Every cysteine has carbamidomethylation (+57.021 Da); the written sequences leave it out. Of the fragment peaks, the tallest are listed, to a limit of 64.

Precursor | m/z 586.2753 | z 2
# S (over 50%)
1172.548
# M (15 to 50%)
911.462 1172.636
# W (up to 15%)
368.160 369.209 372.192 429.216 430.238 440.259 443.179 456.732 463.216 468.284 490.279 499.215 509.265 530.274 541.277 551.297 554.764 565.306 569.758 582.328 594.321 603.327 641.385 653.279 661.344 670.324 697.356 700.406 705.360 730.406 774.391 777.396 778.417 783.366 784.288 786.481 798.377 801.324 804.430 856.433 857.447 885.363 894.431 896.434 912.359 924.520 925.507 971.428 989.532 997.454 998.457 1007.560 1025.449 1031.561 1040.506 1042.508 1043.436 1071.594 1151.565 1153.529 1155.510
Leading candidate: MELQEMQLK + a sodium ion in place of a proton (+21.982 Da) (site open) (toss-up) or MEIQEMQLK + a sodium ion in place of a proton (+21.982 Da) (site open) (toss-up)
Mass alone cannot separate the I and L versions.
Observed mass: 1170.536 Da
Labelled peaks, taking the likeliest candidate:
911.462	y7
1040.506	y8
798.377	y6
912.359	b7
784.288	b6
1025.449	b8
670.324	y5
894.431	y7-NH3

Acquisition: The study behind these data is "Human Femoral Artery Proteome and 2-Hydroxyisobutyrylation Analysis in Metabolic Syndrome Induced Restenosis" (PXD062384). Origin (species): Homo sapiens. enzyme=trypsin. Measured on timsTOF Pro. Where isotope peaks gave a fragment's charge, it was converted to its singly charged m/z.